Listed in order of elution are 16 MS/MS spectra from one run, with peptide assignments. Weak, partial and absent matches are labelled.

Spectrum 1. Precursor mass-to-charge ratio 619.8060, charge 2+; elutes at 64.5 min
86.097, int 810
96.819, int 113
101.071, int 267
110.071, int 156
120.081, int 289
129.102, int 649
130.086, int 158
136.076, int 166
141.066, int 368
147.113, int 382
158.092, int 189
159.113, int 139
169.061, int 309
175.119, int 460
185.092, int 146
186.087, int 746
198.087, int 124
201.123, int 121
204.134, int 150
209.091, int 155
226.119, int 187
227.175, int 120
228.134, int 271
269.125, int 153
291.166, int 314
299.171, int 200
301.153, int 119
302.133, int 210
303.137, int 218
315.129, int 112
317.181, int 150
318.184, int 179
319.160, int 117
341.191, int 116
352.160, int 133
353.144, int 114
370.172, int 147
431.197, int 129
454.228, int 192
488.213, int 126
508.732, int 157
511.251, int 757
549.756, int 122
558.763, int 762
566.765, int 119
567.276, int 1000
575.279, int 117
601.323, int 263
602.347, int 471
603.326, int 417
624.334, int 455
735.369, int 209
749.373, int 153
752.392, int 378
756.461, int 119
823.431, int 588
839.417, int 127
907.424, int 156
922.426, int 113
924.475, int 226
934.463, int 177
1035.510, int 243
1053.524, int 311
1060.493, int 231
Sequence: ANT(fo)TAQIGYGSK - 85% or none of these - 15%
Marked peaks:
ion	m/z
immonium L/I	86.097
y5	511.251
b2	186.087
y1-H2O	129.102
y8	823.431
y6	624.334
y1	147.113
y7	752.392
y3	291.166
y10	1053.524
b2-NH3	169.061
immonium Q	101.071
y10-H2O	1035.510
y9	924.475
int(T(fo)TA)	302.133
y7-NH3	735.369
int(QIG)	299.171
y4	454.228
a2	158.092
immonium Y	136.076
y1-NH3	130.086
y11-H2O²⁺	575.279
b3	315.129

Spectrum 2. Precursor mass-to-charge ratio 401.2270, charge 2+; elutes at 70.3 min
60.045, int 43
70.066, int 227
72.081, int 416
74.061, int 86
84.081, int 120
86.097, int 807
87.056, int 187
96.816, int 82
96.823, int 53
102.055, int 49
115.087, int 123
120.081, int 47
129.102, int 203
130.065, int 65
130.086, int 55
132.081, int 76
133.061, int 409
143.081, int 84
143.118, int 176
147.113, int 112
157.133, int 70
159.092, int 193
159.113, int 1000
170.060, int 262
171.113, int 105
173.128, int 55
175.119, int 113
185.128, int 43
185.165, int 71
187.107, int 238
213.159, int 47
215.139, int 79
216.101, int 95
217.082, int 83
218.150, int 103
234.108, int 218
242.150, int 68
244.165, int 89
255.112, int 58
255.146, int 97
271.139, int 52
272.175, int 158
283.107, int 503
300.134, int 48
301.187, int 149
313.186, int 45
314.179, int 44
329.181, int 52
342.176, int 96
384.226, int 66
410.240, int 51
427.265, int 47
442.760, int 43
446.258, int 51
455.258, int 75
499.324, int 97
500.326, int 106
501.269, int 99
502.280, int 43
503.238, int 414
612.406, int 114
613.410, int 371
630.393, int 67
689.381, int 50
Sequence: AAAGALITN - 99%
Marked peaks:
ion	m/z
immonium L/I	86.097
y1	133.061
y2	234.108
immonium N	87.056
a2	115.087
b5	342.176
y2-H2O	216.101
immonium T	74.061
b2	143.081
y2-NH3	217.082
b6	455.258
int(GAL)	242.150
b4	271.139
y3-H2O	329.181
a6	427.265
int(AGAL)	313.186
a5	314.179

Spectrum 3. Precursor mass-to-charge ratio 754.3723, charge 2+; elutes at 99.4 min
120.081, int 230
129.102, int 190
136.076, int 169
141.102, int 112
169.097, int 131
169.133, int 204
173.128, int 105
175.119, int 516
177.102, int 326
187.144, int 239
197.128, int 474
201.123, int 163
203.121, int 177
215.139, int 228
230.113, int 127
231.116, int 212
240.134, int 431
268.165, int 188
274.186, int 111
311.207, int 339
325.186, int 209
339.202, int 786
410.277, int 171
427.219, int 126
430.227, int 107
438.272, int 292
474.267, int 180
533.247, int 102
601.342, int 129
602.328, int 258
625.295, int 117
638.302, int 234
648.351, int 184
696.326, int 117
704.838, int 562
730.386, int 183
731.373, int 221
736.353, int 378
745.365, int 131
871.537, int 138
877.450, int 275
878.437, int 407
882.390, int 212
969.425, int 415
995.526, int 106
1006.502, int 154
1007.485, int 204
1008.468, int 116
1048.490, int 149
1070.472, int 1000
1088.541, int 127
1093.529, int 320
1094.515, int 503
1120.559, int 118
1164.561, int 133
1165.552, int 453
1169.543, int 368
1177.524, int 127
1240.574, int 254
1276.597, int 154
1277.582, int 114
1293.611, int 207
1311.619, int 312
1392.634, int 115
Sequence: ITQASEFEAQQ(deam)VR - 55% or ITQASEFEAQ(deam)QVR - 40%
Marked peaks (best match):
ion	m/z
y1	175.119
y9	1094.515
b2-H2O	197.128
y10	1165.552
y7	878.437
y5	602.328
a2	187.144
y11-H2O²⁺	638.302
immonium F	120.081
b2	215.139
y6	731.373
b3-H2O	325.186
y11	1293.611
y8	1007.485
y11-NH3	1276.597
precursor-H2O²⁺	745.365
y2	274.186

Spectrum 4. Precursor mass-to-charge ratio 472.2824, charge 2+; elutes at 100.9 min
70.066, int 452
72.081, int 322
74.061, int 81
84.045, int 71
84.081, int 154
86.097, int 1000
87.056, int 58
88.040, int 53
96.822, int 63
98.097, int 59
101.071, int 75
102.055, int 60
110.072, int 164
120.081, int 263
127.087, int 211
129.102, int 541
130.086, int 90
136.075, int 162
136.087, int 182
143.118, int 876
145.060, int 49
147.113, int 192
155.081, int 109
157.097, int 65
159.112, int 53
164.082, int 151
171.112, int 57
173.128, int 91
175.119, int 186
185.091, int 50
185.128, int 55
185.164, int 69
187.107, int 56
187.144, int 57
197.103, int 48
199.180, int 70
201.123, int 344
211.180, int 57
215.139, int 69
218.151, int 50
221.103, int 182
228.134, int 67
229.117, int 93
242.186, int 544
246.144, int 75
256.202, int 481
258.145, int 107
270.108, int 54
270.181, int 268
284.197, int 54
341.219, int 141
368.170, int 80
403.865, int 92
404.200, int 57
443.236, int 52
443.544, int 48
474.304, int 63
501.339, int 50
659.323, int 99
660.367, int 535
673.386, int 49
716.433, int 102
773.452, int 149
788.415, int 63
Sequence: (cam)-LLGEIVSR - 45% or none of these - 55%
Marked peaks:
ion	m/z
immonium L/I	86.097
a1	143.118
y6	660.367
a2	256.202
immonium V	72.081
y1	175.119
y7	773.452
b3	341.219
immonium E-H2O	84.045
y4	474.304
immonium E	102.055
b1	171.112
b2	284.197

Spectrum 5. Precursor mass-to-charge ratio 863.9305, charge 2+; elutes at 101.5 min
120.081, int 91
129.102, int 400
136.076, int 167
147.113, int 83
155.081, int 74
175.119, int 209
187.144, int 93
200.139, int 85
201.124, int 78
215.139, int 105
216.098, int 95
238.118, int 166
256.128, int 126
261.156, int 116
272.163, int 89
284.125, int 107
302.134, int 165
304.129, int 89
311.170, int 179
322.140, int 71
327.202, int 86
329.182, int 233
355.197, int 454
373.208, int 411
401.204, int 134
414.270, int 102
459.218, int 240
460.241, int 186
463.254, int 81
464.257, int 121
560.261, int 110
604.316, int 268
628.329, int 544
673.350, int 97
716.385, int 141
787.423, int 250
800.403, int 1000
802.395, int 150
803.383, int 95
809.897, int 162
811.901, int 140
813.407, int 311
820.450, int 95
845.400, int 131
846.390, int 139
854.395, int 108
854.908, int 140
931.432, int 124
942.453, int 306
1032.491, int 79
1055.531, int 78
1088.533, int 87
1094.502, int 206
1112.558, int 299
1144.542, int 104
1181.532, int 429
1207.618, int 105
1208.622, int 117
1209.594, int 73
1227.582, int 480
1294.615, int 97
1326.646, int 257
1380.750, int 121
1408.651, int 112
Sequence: ATT(fo)VVDGLEGQPASPEK - 75% or AT(fo)TVVDGLEGQPASPEK - 10% or none of these - 15%
Marked peaks (best match):
ion	m/z
y6	628.329
y12	1227.582
y3-H2O	355.197
y3	373.208
y1-H2O	129.102
y8	813.407
y9	942.453
y11	1112.558
y13	1326.646
y4	460.241
int(PAS-H2O)	238.118
b3	302.134
b4	401.204
int(PAS)	256.128
b3-H2O	284.125
y1	147.113
y10	1055.531
b2-H2O	155.081

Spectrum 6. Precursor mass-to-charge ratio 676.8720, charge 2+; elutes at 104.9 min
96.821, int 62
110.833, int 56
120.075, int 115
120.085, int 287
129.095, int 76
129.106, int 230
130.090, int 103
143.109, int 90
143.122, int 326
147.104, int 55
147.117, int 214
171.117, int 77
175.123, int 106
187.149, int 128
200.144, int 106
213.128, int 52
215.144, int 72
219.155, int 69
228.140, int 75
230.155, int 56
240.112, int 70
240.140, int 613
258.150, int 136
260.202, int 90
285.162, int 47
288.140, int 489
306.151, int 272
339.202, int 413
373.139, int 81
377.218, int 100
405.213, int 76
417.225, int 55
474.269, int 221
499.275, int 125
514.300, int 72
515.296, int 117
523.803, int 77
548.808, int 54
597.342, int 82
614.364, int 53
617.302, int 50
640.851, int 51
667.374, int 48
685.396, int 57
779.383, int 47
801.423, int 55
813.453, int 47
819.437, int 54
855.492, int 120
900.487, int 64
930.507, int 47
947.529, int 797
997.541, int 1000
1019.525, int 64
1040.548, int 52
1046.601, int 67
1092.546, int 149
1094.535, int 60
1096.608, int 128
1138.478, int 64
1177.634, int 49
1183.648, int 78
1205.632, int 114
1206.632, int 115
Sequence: ASFVPYREAALK isolated at M+1 - 99%
Marked peaks:
ion	m/z
y8	947.529
y8²⁺	474.269
b10	1092.546
b11 iso1	1206.632
b11	1205.632
a4	377.218
y10²⁺	597.342
y9²⁺	523.803
b4	405.213
y9	1046.601
y7-NH3²⁺	417.225
y11²⁺	640.851
int(PYREA)	617.302
a11	1177.634
y8-NH3	930.507

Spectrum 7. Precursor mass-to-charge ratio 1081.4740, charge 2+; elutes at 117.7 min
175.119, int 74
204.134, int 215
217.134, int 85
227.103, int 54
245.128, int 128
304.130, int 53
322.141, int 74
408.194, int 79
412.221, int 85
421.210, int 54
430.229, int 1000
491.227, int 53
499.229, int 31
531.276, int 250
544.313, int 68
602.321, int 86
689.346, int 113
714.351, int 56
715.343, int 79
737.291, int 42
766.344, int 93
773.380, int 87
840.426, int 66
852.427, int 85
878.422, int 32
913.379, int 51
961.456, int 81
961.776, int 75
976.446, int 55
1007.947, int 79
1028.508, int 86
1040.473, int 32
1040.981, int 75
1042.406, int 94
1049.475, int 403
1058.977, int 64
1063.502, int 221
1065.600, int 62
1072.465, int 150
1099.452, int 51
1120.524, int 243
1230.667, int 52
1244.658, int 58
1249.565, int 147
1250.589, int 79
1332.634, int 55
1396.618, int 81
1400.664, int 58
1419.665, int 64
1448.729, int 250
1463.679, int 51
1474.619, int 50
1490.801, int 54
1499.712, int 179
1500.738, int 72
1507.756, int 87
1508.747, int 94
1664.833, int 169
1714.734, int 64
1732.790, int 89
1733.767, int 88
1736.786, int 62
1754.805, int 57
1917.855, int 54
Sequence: FPYTT(fo)QM(ox)EGPNYSATPEGK - 80% or FPYT(fo)TQM(ox)EGPNYSATPEGK - 10%
Marked peaks (best match):
ion	m/z
y4	430.229
precursor-CH4SO²⁺	1049.475
y5	531.276
y11	1120.524
y10	1063.502
y2	204.134
precursor-H2O²⁺	1072.465
y12	1249.565
b2	245.128
y7	689.346
b8	1042.406
b6	766.344
y6	602.321
a2	217.134
y8	852.427
y4-H2O	412.221
y13	1396.618
y18²⁺	1007.947
b3	408.194
int(YSA)	322.141
b15-H2O	1714.734
y17	1917.855
int(PE)	227.103
b4-H2O	491.227
int(YSA-H2O)	304.130
b9	1099.452
b7	913.379

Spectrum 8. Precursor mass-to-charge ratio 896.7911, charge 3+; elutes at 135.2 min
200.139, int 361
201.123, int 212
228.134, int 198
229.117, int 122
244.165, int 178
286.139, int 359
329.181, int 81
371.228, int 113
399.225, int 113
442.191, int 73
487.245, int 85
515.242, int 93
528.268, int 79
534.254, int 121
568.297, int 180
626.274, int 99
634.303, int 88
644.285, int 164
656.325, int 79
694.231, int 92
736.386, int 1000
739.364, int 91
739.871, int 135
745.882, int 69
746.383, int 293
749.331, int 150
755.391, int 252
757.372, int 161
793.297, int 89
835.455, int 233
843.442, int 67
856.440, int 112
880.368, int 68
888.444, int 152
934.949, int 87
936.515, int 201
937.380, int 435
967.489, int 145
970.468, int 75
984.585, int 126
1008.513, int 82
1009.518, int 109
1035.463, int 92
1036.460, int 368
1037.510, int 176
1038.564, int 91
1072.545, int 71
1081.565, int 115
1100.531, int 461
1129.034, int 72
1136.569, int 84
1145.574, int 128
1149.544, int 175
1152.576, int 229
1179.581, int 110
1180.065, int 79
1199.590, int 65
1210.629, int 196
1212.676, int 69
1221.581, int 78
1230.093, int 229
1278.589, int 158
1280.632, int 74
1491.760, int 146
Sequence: DLGIEQVKPETPTQDTTVP(ox)AYLEK - 35% or none of these - 65%
Marked peaks:
ion	m/z
y6	736.386
b3	286.139
b7	755.391
y7	835.455
y10	1152.576
a2	201.123
b11	1210.629
int(PTQDTT)	644.285
y17²⁺	967.489
y13²⁺	739.871
y20²⁺	1145.574
b2	229.117
y3-H2O	371.228
b4	399.225
y20-H2O²⁺	1136.569
y18-NH3²⁺	1008.513
b5	528.268
b6	656.325
y11	1280.632
int(PTQD)	442.191
y19-NH3²⁺	1072.545

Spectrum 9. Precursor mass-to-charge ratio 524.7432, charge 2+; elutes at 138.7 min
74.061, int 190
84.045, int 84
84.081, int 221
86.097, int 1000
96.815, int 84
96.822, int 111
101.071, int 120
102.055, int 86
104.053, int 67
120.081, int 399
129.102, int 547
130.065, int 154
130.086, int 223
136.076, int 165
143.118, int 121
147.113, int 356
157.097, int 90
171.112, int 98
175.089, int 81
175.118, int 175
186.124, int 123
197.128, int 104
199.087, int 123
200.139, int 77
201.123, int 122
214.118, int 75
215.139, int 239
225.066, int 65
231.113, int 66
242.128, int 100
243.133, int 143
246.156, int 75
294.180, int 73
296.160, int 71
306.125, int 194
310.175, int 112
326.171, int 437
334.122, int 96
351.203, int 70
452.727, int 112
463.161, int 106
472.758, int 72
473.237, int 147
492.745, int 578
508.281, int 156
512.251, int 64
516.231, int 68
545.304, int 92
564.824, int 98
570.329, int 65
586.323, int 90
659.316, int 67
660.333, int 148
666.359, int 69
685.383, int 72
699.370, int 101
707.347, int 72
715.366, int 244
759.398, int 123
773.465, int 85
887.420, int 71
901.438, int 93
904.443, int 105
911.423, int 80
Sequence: none found

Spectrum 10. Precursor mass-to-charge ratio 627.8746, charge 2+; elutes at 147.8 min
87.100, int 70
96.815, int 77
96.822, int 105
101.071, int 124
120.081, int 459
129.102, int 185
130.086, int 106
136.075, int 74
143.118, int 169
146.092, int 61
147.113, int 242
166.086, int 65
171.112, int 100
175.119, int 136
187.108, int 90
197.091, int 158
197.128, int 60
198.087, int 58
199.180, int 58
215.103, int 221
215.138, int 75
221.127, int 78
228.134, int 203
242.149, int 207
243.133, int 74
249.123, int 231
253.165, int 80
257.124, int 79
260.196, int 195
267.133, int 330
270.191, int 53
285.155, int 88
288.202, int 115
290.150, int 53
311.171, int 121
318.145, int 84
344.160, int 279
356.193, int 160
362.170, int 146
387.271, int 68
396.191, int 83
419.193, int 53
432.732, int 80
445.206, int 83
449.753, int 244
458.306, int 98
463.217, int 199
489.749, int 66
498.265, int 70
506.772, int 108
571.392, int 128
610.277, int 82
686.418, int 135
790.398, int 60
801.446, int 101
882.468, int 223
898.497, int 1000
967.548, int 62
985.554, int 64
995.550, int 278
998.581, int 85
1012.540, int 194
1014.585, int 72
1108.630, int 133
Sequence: IRPDEISAILK - 75% or none of these - 25%
Marked peaks:
ion	m/z
b9	995.550
y1	147.113
b8	882.468
y2	260.196
y1-H2O	129.102
b10	1108.630
y1-NH3	130.086
b2-NH3	253.165
b8-H2O²⁺	432.732
y9	985.554
y9-H2O	967.548
b2	270.191

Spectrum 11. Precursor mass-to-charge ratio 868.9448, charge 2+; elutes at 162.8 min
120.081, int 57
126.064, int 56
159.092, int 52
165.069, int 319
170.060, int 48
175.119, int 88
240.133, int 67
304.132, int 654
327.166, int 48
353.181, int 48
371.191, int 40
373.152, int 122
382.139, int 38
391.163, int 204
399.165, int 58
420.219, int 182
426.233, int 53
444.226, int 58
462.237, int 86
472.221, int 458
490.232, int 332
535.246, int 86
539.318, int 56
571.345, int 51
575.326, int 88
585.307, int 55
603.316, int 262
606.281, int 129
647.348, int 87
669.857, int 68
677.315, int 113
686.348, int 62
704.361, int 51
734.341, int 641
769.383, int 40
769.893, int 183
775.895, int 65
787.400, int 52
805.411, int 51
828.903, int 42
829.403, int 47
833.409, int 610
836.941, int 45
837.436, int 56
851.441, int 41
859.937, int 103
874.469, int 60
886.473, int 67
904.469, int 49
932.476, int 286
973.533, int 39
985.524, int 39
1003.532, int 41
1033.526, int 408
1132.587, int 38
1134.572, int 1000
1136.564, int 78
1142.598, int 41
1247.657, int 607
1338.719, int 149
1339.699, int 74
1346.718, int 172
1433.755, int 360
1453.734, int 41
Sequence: M(ox)K(fo)SVITTVVGAADSASR - 90%
Marked peaks:
ion	m/z
y12	1134.572
b2	304.132
y8	734.341
y9	833.409
y13	1247.657
b4-H2O	472.221
y11	1033.526
y15	1433.755
b4	490.232
y10	932.476
b5	603.316
b3	391.163
y4	420.219
y14	1346.718
y6	606.281
b3-H2O	373.152
y7	677.315
precursor-H2O²⁺	859.937
y1	175.119
y5	535.246
a4	462.237
b8-H2O	886.473
b2-CH4SO	240.133
b6-H2O	686.348
b8-NH3²⁺	444.226
precursor-CH4SO²⁺ iso1	837.436
b5-CH4SO	539.318
b5-H2O	585.307
b4-CH4SO	426.233
b7-H2O	787.400
b7	805.411
b6	704.361
b3-CH4SO	327.166
precursor-CH4SO²⁺	836.941

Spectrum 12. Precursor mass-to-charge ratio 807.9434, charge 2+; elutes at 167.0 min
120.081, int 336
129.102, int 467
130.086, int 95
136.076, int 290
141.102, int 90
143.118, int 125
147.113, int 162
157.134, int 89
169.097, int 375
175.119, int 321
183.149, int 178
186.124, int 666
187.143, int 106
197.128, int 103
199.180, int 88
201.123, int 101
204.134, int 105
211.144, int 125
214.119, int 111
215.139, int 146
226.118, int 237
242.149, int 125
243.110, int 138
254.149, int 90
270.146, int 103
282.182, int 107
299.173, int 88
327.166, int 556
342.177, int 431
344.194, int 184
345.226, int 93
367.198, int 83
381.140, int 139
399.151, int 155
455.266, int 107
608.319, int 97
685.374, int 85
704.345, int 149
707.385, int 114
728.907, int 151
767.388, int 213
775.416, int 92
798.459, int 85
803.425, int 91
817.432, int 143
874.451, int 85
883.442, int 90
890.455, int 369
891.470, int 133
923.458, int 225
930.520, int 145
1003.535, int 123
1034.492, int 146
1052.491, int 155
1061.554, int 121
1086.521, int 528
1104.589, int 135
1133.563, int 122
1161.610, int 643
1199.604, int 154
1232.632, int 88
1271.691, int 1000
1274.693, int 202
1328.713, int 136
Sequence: TGK(cam)PLMIIAEDIEK - 45% or (cam)-TGKPLMIIAEDIEK - 30% or none of these - 25%
Marked peaks (best match):
ion	m/z
y11	1271.691
b3-NH3	327.166
y1-H2O	129.102
b3	344.194
y1	147.113
y12²⁺	728.907
y6	704.345
y8	930.520
y7	817.432
y9	1061.554
int(PLMI)	455.266
y1-NH3	130.086
b7	798.459
b6	685.374

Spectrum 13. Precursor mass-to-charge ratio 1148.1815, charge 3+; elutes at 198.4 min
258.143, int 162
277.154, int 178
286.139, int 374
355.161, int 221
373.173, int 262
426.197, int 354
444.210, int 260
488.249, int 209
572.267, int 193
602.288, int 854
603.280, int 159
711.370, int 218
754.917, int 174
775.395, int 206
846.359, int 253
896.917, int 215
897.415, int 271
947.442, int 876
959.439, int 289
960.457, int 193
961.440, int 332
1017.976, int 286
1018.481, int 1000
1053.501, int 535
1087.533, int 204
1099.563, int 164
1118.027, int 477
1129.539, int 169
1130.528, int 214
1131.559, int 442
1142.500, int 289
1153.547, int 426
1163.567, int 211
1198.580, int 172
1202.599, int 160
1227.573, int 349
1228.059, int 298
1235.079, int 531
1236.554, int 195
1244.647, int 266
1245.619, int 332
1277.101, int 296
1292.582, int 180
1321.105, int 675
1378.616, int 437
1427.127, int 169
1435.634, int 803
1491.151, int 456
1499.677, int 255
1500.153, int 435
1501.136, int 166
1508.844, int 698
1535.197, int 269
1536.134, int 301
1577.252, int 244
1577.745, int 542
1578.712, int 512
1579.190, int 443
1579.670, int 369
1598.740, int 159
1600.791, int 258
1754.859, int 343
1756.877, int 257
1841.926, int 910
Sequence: DGLSAQNDGDYAEALENYDEALKLEDNPTDR isolated at M+1 - 98%
Marked peaks:
ion	m/z
y17²⁺ iso1	1018.481
y5	602.288
y25²⁺	1435.634
y23²⁺	1321.105
y18²⁺	1053.501
y21²⁺	1235.079
y28²⁺	1578.712
y19²⁺	1118.027
y26-NH3²⁺	1491.151
y24²⁺	1378.616
y20²⁺	1153.547
b3	286.139
b5-H2O	426.197
y16²⁺	961.440
y8	959.439
y17²⁺	1017.976
y15²⁺ iso1	897.415
y27²⁺	1535.197
b4	373.173
b5	444.210
y26²⁺	1499.677
y7	846.359
b4-H2O	355.161
y15²⁺	896.917
y4	488.249
y9	1087.533
b6	572.267
y22²⁺	1292.582
y25-NH3²⁺	1427.127
a3	258.143

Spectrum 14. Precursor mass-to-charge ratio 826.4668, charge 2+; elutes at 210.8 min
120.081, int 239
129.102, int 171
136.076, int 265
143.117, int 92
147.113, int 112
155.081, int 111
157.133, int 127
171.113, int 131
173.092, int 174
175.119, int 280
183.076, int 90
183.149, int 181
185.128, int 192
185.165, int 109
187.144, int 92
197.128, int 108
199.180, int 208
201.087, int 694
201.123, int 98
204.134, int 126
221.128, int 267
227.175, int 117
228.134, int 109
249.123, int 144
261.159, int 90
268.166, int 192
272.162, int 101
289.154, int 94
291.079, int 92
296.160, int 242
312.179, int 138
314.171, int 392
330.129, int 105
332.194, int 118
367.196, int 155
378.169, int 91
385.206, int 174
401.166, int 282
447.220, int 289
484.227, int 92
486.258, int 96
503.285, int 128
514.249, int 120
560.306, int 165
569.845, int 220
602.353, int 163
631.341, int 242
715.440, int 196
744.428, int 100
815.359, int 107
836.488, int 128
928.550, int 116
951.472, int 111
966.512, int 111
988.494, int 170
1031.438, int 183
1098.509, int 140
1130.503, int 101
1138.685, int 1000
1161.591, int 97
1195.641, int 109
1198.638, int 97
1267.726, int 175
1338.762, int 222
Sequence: EAIAEPLNVIVE(cam)AVK - 70% or none of these - 30%
Marked peaks:
ion	m/z
y10	1138.685
b2	201.087
b3	314.171
b3-H2O	296.160
y12	1338.762
y10²⁺	569.845
y6	715.440
y11	1267.726
b4	385.206
a2	173.092
y1-H2O	129.102
y5	602.353
b4-H2O	367.196
y4	503.285
b5	514.249
y8	928.550
y1	147.113
y4-NH3	486.258
b2-H2O	183.076

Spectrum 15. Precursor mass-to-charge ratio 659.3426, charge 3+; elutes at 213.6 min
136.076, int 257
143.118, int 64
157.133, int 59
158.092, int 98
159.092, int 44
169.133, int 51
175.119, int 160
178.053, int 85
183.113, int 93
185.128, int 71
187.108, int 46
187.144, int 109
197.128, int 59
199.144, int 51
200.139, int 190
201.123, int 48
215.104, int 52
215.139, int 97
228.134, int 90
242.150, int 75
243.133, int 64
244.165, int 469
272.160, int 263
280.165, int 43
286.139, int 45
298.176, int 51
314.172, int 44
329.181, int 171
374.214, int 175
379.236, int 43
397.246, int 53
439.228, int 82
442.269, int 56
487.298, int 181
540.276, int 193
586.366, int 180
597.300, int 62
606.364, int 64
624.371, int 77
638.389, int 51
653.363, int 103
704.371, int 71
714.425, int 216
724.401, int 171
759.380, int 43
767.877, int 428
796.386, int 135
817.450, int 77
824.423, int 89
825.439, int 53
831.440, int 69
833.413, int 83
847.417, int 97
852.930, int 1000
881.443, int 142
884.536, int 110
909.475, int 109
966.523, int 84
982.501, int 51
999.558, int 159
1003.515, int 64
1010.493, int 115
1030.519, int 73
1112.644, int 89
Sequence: K(cam)PLDFTAEALEAAATGWK - 15% or (cam)-KPLDFTAEALEAAATGWK - 10% or KPLDFTAE(cam)ALEAAATGWK - 5% or KPLD(cam)FTAEALEAAATGWK - 5% or none of these - 65%
Marked peaks (best match):
ion	m/z
y16²⁺	847.417
y8	833.413
b9	1030.519
y7	704.371
immonium W	159.092
b3-NH3	379.236

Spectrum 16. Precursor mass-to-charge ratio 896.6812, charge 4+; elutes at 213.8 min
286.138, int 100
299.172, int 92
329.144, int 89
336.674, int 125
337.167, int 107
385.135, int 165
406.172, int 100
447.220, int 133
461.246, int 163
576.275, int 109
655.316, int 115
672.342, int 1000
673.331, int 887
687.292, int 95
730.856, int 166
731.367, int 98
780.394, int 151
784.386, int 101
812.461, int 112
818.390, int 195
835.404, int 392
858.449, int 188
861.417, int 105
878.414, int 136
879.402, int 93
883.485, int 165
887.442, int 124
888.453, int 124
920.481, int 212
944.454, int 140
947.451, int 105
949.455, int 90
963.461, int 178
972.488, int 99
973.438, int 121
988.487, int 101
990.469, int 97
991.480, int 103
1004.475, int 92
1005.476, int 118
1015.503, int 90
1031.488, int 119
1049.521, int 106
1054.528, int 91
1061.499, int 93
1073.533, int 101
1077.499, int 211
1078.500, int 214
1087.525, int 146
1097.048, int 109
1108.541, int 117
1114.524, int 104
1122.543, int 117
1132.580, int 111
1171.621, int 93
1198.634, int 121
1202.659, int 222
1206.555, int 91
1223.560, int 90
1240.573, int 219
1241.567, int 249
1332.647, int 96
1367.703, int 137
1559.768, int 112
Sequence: unassigned

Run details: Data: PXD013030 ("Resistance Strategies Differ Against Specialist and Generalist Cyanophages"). Sample conditions: organism: Synechococcus; treatment: cyanophage infection. Digestion was done with trypsin. Spectra were acquired by HCD fragmentation; the instrument was Q Exactive.